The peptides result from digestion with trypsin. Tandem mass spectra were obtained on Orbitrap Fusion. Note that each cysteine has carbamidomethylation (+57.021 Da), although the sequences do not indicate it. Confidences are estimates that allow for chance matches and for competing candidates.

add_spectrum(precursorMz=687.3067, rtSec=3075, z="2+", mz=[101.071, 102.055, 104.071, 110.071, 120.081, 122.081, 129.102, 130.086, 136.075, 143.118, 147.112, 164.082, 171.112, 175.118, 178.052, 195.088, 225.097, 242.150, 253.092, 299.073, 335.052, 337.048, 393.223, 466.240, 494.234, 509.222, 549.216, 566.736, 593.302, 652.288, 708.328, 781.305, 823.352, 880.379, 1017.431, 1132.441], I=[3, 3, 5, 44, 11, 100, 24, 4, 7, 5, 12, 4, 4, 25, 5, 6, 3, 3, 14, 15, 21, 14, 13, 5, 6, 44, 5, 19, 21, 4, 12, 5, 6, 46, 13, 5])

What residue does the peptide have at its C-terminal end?
It is arginine (R).

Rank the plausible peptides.
#1 AGIDHGDDAEAFR, 99%

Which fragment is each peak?
101.071 is a2, 102.055 is imm. E, 110.071 is imm. H, 120.081 is imm. F, 143.118 is int. GI-CO, 171.112 is int. GI, 175.118 is y1, 195.088 is int. HG, 225.097 is int. DH-CO, 242.150 is b3, 253.092 is int. DH, 393.223 is y3, 466.240 is a5, 494.234 is b5, 509.222 is y9^2, 566.736 is y10^2, 593.302 is y5, 708.328 is y6, 781.305 is b8, 823.352 is y7, 880.379 is y8, 1017.431 is y9

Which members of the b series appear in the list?
b3, b5 and b8.

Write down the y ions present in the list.
y1, y3, y5, y6, y7, y8, y9 and y10.

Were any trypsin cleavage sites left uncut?
Zero missed sites.

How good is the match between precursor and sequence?
With a calculated m/z of 687.3077, the error comes to -1.4 ppm.